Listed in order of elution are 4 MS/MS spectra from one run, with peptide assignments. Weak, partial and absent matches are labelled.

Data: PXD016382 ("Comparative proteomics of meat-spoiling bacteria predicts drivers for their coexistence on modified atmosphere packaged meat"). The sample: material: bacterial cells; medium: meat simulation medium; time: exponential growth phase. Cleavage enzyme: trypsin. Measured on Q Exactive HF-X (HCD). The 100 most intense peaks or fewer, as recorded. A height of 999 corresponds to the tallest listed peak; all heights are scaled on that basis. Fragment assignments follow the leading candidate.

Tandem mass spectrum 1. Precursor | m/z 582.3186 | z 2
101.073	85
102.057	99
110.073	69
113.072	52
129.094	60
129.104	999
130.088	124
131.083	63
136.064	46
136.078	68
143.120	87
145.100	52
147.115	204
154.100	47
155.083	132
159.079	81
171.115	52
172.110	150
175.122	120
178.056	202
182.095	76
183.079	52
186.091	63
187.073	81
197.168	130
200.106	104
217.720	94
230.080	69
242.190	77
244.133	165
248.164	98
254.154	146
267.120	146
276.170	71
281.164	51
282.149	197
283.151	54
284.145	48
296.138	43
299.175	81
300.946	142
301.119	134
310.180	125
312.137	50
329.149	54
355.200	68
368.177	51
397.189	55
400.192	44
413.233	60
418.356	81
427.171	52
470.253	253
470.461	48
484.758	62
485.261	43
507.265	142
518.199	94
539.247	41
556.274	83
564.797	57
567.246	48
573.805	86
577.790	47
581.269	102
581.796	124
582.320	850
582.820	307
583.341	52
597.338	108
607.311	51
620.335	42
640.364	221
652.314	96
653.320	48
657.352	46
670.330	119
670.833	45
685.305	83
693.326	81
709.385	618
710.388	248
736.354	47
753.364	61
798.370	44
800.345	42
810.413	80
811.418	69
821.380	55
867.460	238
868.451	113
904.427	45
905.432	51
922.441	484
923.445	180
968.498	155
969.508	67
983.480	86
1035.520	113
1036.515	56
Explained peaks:
ion	m/z
y1	147.115
y2	248.164
y4	507.265
y6	693.326
y7	821.380
y8	922.441
y9	1035.520
b2	242.190
b6	657.352
y1-H2O	129.104
y1-NH3	130.088
y8-H2O	904.427
precursor-NH3++	573.805
imm(Q)	101.073
y8-H2O iso1	905.432
y8 iso1	923.445
y9 iso1	1036.515
Hits:
  KITQADGW[+15.9949]TK, 0.40

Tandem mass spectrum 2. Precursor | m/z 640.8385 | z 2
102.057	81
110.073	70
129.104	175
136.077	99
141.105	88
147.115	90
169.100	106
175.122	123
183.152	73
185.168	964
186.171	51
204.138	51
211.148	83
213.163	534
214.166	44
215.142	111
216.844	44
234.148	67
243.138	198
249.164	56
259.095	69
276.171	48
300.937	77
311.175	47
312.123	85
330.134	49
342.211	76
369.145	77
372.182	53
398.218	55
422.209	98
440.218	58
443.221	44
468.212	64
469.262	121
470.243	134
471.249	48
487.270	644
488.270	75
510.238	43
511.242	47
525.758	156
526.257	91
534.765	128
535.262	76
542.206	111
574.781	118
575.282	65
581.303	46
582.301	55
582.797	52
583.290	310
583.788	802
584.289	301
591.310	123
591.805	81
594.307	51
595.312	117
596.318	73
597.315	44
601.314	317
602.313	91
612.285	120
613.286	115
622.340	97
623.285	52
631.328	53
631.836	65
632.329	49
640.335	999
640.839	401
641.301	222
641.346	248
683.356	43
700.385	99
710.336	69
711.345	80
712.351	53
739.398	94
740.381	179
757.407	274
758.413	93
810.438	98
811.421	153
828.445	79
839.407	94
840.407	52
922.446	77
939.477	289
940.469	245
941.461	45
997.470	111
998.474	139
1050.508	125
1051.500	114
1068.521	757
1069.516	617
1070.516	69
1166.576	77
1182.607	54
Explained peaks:
ion	m/z
y1	175.122
y2	276.171
y4	487.270
y5	601.314
y6	700.385
y7	757.407
y8	828.445
y9	939.477
y9++	470.243
y10	1068.521
y10++	534.765
y11++	591.310
b2	213.163
b3	342.211
b6	581.303
y4-H2O	469.262
y6-NH3	683.356
y7-H2O	739.398
y7-NH3	740.381
y8-H2O	810.438
y8-NH3	811.421
y9-NH3	922.446
y10-H2O	1050.508
y10-H2O++	525.758
y11-H2O++	582.301
a2	185.168
precursor-H2O++	631.836
precursor++	640.839
int LE-CO	215.142
int LE	243.138
int VNP	311.175
int EE[-18.0106]A	312.123
int EE[-18.0106]AG	369.145
imm(E)	102.057
a2 iso1	186.171
b2 iso1	214.166
y4 iso1	488.270
y10-H2O++ iso1	526.257
y10++ iso1	535.262
y11-H2O++ iso1	582.797
y5 iso1	602.313
precursor++ iso1	641.346
y7 iso1	758.413
y10 iso1	1069.516
y10 iso2	1070.516
Hits:
  VLEE[-18.0106]AGVNPNTR, 0.70
  VLE[-18.0106]EAGVNPNTR, 0.15
Too few site-determining ions to place the modification firmly.

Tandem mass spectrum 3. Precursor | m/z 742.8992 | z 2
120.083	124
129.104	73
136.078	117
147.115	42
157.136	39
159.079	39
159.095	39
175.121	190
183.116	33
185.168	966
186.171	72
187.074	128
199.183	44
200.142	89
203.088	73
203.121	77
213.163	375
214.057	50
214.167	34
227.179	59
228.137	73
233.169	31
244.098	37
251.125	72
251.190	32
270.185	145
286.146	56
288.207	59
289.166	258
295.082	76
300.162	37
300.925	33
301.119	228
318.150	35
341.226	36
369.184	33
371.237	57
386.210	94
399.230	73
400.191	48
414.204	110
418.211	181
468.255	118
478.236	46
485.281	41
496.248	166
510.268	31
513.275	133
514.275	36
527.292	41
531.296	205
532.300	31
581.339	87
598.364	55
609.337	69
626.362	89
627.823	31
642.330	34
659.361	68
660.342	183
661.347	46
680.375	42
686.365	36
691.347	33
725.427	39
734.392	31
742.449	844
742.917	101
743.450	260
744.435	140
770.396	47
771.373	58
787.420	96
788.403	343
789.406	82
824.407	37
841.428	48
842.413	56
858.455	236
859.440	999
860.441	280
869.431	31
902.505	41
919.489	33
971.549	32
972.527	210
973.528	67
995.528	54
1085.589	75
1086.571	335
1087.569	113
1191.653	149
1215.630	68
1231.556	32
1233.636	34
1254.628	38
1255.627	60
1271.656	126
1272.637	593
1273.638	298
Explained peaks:
ion	m/z
y1	175.121
y2	289.166
y3	418.211
y4	531.296
y5	660.342
y6	788.403
y7	859.440
y8	972.527
y9	1086.571
y11	1272.637
b2	213.163
b3	270.185
b4	399.230
b5	513.275
b6	626.362
y5-H2O	642.330
y6-H2O	770.396
y6-NH3	771.373
y7-H2O	841.428
y7-NH3	842.413
y11-H2O	1254.628
y11-H2O++	627.823
b5-NH3	496.248
b6-NH3	609.337
b7-NH3	680.375
a2	185.168
a4	371.237
a5	485.281
a6	598.364
precursor-NH3++	734.392
int GE-CO	159.079
int GE	187.074
int NI-CO	200.142
int NI	228.137
int EN	244.098
int VGE	286.146
int GEN	301.119
int VGEN	400.191
int GENI	414.204
a2 iso1	186.171
b2 iso1	214.167
b5 iso1	514.275
y4 iso1	532.300
y5 iso1	661.347
y6 iso1	789.406
y7 iso1	860.441
y8 iso1	973.528
y9 iso1	1087.569
y11 iso1	1273.638
Hits:
  LVGENIAQQ[+0.9840]LENR, 0.85
  LVGENIAQ[+0.9840]QLENR, 0.15
Too few site-determining ions to place the modification firmly.
Mods: deamidation on Q9

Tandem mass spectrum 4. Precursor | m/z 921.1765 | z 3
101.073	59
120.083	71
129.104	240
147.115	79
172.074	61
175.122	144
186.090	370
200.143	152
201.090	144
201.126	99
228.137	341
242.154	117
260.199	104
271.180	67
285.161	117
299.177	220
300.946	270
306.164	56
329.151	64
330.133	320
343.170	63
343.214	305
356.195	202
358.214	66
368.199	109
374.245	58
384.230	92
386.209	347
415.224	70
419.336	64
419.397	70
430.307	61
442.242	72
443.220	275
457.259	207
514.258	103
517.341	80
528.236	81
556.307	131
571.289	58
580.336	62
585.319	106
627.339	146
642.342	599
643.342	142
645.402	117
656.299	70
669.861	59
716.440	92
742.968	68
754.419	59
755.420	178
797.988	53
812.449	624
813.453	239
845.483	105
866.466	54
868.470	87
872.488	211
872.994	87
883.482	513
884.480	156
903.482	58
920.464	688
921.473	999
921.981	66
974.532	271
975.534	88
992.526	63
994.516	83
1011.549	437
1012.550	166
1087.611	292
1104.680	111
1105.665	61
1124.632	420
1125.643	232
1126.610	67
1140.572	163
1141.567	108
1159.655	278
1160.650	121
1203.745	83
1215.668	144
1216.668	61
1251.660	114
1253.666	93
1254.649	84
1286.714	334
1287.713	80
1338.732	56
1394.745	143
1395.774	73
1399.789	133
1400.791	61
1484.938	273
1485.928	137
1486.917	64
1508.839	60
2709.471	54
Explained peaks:
ion	m/z
y1	175.122
y3	343.214
y4	457.259
y5	585.319
y6	642.342
y7	755.420
y8	812.449
y9	883.482
y9++	442.242
y10	1011.549
y11	1124.632
b2	186.090
b3	299.177
b4	386.209
b11	1140.572
b12	1253.666
y9-NH3	866.466
y10-NH3	994.516
b4-H2O	368.199
a3	271.180
a4	358.214
int GLG	228.137
int AGL	242.154
int LGN	285.161
int GLGQ	356.195
int LGNV	384.230
int PESVD	528.236
int PESVDQ	656.299
imm(Q)	101.073
y6 iso1	643.342
y8 iso1	813.453
y9 iso1	884.480
y10 iso1	1012.550
y11 iso1	1125.643
b11 iso1	1141.567
Hits:
  ANISPESVDQVILGNVLQAGLGQNPAR via the M+1 peak, 0.65
  ANISPESVDQVILGN[+0.9840]VLQAGLGQNPAR, 0.30
A deamidated peptide is hard to tell from a heavier isotope of the unmodified one.